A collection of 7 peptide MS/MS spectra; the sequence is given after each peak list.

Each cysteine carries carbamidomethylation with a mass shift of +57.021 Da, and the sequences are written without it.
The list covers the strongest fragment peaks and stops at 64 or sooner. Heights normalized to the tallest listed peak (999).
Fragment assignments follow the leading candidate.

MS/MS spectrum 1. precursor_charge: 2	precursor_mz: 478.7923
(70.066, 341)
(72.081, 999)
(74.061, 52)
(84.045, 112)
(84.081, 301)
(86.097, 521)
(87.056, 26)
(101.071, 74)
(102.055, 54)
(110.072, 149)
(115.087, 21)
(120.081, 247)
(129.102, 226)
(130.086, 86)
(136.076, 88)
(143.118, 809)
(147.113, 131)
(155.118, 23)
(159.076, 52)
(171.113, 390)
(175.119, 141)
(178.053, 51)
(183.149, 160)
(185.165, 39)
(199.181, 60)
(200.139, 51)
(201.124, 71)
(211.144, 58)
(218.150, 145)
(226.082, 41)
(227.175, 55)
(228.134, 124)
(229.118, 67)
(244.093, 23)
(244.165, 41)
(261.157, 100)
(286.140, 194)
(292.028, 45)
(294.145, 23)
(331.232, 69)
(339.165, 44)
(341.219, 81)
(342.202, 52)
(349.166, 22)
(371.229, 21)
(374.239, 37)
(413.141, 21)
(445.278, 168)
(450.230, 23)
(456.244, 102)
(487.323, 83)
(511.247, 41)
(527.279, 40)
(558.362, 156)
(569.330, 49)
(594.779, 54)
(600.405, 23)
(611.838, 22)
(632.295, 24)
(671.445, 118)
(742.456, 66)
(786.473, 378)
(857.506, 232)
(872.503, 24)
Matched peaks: 147.113 -> y_1 | 218.150 -> y_2 | 331.232 -> y_3 | 445.278 -> y_4 | 558.362 -> y_5 | 671.445 -> y_6 | 786.473 -> y_7 | 857.506 -> y_8 | 171.113 -> b_2 | 286.140 -> b_3 | 129.102 -> y_1-18 | 130.086 -> y_1-17 | 200.139 -> y_2-18 | 201.124 -> y_2-17 | 143.118 -> a_2 | 199.181 -> internal LI-28 | 227.175 -> internal LI | 228.134 -> internal IN | 229.118 -> internal DL | 341.219 -> internal LIN | 342.202 -> internal DLI | 456.244 -> internal DLIN | 72.081 -> imm. V | 84.081 -> imm. K-17 | 86.097 -> imm. L/I | 87.056 -> imm. N
Sequences that fit:
- VADLINIAK | very strong, 99%

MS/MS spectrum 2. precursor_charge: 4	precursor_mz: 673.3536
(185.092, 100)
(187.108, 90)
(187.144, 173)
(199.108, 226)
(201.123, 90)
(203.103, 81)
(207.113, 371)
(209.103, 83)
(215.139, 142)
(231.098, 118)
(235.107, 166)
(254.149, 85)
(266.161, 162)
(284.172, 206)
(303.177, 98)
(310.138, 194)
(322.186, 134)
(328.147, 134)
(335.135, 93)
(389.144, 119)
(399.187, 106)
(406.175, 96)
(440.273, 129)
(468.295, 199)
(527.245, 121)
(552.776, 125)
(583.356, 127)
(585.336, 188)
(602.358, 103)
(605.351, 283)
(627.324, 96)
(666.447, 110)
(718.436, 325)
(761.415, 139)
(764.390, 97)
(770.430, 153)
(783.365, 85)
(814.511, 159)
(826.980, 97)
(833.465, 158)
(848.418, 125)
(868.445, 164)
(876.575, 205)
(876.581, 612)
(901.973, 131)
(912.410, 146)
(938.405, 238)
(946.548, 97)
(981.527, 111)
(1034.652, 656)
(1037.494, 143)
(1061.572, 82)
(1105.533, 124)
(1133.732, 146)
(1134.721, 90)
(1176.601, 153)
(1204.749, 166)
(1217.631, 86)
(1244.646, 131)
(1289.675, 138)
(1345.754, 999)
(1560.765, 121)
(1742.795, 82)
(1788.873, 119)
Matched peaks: 284.172 -> y_2 | 468.295 -> y_4 | 605.351 -> y_5 | 303.177 -> y_5^2 | 718.436 -> y_6 | 833.465 -> y_7 | 946.548 -> y_8 | 1061.572 -> y_9 | 1176.601 -> y_10 | 1289.675 -> y_11 | 185.092 -> b_2 | 266.161 -> y_2-18 | 981.527 -> y_17-18^2 | 1244.646 -> y_22-18^2 | 254.149 -> a_3 | 310.138 -> internal PTE-18 | 322.186 -> internal IAH | 328.147 -> internal PTE | 399.187 -> internal APTE | 527.245 -> internal PTEAQ
Sequences that fit:
- [Acetyl]-AAPTEAQIAHQQLLDDLDIHAIHK | strong, 90%

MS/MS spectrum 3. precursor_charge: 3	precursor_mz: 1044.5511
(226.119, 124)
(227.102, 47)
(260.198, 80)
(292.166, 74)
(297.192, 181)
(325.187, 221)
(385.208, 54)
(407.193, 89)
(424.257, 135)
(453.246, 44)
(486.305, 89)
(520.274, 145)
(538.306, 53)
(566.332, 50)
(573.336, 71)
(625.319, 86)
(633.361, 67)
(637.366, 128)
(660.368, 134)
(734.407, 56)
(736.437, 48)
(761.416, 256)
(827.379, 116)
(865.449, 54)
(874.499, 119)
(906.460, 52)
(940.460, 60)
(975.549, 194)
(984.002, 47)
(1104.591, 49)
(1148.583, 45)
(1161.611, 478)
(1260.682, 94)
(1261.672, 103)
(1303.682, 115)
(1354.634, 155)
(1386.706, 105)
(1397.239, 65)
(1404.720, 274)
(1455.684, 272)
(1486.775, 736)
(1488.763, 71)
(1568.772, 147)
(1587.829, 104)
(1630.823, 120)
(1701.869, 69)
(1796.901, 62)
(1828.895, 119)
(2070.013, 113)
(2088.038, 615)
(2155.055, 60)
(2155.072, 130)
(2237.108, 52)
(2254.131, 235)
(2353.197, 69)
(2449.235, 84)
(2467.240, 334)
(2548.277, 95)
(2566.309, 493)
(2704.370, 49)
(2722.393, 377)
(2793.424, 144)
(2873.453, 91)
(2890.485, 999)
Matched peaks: 486.305 -> y_4 | 573.336 -> y_5 | 660.368 -> y_6 | 761.416 -> y_7 | 874.499 -> y_8 | 975.549 -> y_9 | 1104.591 -> y_10 | 1161.611 -> y_11 | 1260.682 -> y_12 | 1486.775 -> y_14 | 1587.829 -> y_15 | 1701.869 -> y_16 | 984.002 -> y_18^2 | 2155.055 -> y_20 | 2254.131 -> y_21 | 2353.197 -> y_22 | 2467.240 -> y_23 | 2566.309 -> y_24 | 2722.393 -> y_26 | 2793.424 -> y_27 | 2890.485 -> y_28 | 566.332 -> b_7 | 906.460 -> y_17-18^2 | 2237.108 -> y_21-17 | 2449.235 -> y_23-18 | 2548.277 -> y_24-18 | 2704.370 -> y_26-18 | 2873.453 -> y_28-17 | 226.119 -> internal PAG | 227.102 -> internal PE | 325.187 -> internal PAGV | 424.257 -> internal PAGVV
Sequences that fit:
- AGIPAGVVNVVTSHQNTPEVGETLTSSPTIR | very strong, 99%

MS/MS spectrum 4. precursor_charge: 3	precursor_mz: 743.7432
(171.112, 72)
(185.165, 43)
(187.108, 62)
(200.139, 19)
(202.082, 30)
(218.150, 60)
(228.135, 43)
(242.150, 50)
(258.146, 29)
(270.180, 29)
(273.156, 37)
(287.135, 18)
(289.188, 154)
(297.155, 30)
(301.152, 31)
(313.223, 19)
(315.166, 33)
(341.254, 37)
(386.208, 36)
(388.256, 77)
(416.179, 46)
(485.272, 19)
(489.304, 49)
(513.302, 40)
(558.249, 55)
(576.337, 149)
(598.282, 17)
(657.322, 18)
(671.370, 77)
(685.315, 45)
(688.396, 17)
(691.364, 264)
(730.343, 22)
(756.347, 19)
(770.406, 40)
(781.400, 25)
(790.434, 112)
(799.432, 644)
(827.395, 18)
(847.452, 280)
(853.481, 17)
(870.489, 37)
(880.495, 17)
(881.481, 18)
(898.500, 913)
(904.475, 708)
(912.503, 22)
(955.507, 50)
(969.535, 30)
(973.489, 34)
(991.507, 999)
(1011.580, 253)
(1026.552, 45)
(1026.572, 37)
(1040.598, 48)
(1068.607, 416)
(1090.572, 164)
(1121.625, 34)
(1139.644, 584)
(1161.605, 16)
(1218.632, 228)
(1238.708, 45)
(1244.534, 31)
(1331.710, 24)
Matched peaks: 218.150 -> y_2 | 289.188 -> y_3 | 388.256 -> y_4 | 489.304 -> y_5 | 576.337 -> y_6 | 691.364 -> y_7 | 790.434 -> y_8 | 847.452 -> y_9 | 904.475 -> y_10 | 991.507 -> y_11 | 1090.572 -> y_12 | 1161.605 -> y_13 | 1218.632 -> y_14 | 1331.710 -> y_15 | 341.254 -> b_3 | 513.302 -> b_5 | 671.370 -> b_7 | 799.432 -> b_8 | 898.500 -> b_9 | 1011.580 -> b_10 | 1068.607 -> b_11 | 1139.644 -> b_12 | 1238.708 -> b_13 | 200.139 -> y_2-18 | 973.489 -> y_11-18 | 880.495 -> b_9-18 | 881.481 -> b_9-17 | 1121.625 -> b_12-18 | 171.112 -> internal IG | 187.108 -> internal VS | 202.082 -> internal SGG | 228.135 -> internal QV | 242.150 -> internal IGA | 258.146 -> internal AVS | 270.180 -> internal LVG | 287.135 -> internal SAQ | 301.152 -> internal VSGG | 315.166 -> internal GAVS
Sequences that fit:
- KLVGDSAQVIGAVSGGVDSTVAAK | very strong, 99%

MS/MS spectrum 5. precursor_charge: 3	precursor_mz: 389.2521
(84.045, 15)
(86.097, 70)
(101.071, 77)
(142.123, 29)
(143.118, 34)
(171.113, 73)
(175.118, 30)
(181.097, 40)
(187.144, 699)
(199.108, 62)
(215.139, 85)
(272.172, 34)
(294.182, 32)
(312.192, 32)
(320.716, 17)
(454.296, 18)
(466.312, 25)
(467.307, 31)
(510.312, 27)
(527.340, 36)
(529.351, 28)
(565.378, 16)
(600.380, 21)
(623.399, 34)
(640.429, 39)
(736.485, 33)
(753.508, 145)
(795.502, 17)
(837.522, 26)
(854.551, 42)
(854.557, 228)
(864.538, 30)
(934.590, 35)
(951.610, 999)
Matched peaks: 175.118 -> y_1 | 272.172 -> y_2 | 527.340 -> y_4 | 640.429 -> y_5 | 320.716 -> y_5^2 | 753.508 -> y_6 | 854.557 -> y_7 | 951.610 -> y_8 | 215.139 -> b_2 | 312.192 -> b_3 | 510.312 -> y_4-17 | 623.399 -> y_5-17 | 736.485 -> y_6-17 | 837.522 -> y_7-17 | 934.590 -> y_8-17 | 467.307 -> y_8-18^2 | 294.182 -> b_3-18 | 187.144 -> a_2 | 171.113 -> internal PT-28 | 181.097 -> internal PT-18 | 199.108 -> internal PT | 466.312 -> internal IVRP | 86.097 -> imm. L/I
Sequences that fit:
- TLPTLIVRPR | very strong, 99%

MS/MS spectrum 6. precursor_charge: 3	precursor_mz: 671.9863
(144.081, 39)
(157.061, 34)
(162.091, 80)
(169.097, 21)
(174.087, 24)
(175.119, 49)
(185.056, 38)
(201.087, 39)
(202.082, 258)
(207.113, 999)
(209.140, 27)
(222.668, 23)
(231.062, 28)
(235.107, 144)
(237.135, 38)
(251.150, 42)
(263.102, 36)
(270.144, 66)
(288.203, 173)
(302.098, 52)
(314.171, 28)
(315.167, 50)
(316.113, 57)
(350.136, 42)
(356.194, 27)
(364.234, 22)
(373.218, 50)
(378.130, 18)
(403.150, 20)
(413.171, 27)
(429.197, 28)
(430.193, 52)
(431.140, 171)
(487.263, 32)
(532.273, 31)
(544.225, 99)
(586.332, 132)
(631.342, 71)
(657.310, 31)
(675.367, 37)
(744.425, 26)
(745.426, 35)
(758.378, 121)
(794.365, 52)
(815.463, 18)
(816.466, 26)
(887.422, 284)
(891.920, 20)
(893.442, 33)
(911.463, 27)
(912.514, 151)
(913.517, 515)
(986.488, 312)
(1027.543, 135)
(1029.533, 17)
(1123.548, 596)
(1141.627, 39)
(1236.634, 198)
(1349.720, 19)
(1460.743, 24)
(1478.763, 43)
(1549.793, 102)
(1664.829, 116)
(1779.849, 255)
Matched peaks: 175.119 -> y_1 | 373.218 -> y_3 | 487.263 -> y_4 | 586.332 -> y_5 | 758.378 -> y_7 | 887.422 -> y_8 | 986.488 -> y_9 | 1123.548 -> y_10 | 1236.634 -> y_11 | 1349.720 -> y_12 | 675.367 -> y_12^2 | 1478.763 -> y_13 | 1549.793 -> y_14 | 1664.829 -> y_15 | 1779.849 -> y_16 | 235.107 -> b_2 | 350.136 -> b_3 | 657.310 -> b_12^2 | 356.194 -> y_3-17 | 1460.743 -> y_13-18 | 207.113 -> a_2 | 201.087 -> internal AE | 209.140 -> internal HV-28 | 231.062 -> internal DD | 237.135 -> internal HV | 251.150 -> internal IH | 263.102 -> internal FD | 302.098 -> internal DDA | 314.171 -> internal AEI | 316.113 -> internal DAE | 364.234 -> internal IIH | 378.130 -> internal FDD | 429.197 -> internal DAEI | 431.140 -> internal DDAE
Sequences that fit:
- SFDDAEIIHVEGDVNPTR | very strong, 99%

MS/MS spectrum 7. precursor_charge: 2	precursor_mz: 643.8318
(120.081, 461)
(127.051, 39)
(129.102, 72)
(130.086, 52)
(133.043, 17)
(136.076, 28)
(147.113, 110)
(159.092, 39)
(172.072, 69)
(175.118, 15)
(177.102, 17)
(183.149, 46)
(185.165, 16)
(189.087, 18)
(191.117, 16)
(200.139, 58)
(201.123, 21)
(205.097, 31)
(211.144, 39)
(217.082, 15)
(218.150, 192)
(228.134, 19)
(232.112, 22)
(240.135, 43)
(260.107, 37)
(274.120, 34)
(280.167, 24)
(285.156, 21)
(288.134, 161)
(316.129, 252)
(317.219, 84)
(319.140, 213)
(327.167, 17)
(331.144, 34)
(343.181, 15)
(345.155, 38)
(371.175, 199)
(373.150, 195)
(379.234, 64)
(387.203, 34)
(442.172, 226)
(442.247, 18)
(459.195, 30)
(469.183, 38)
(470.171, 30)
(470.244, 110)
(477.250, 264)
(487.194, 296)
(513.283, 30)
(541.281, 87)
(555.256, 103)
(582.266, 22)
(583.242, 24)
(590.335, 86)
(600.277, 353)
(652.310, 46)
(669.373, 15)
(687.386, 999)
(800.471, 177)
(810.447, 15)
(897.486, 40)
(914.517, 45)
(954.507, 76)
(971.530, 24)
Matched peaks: 147.113 -> y_1 | 218.150 -> y_2 | 317.219 -> y_3 | 477.250 -> y_4 | 590.335 -> y_5 | 687.386 -> y_6 | 800.471 -> y_7 | 914.517 -> y_8 | 971.530 -> y_9 | 316.129 -> b_3 | 373.150 -> b_4 | 487.194 -> b_5 | 600.277 -> b_6 | 129.102 -> y_1-18 | 130.086 -> y_1-17 | 200.139 -> y_2-18 | 201.123 -> y_2-17 | 897.486 -> y_8-17 | 954.507 -> y_9-17 | 469.183 -> b_5-18 | 470.171 -> b_5-17 | 582.266 -> b_6-18 | 288.134 -> a_3 | 345.155 -> a_4 | 172.072 -> internal GN | 177.102 -> internal GF-28 | 183.149 -> internal LP-28 | 205.097 -> internal GF | 211.144 -> internal LP | 228.134 -> internal NL | 232.112 -> internal CV-28 | 260.107 -> internal CV | 274.120 -> internal IC | 285.156 -> internal GNL | 319.140 -> internal FGN | 331.144 -> internal CVA | 371.175 -> internal PIC | 470.244 -> internal PICV | 541.281 -> internal PICVA | 120.081 -> imm. F | 133.043 -> imm. C(cam)
Sequences that fit:
- [Gln->pyro-Glu]-QGFGNLPICVAK | very strong, 99%

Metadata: Species: Verticillium dahliae JR2. The sample was digested using trypsin. The measurements were made on Q Exactive HF. Fragment m/z values are singly charged equivalents where a charge could be assigned, and as recorded otherwise.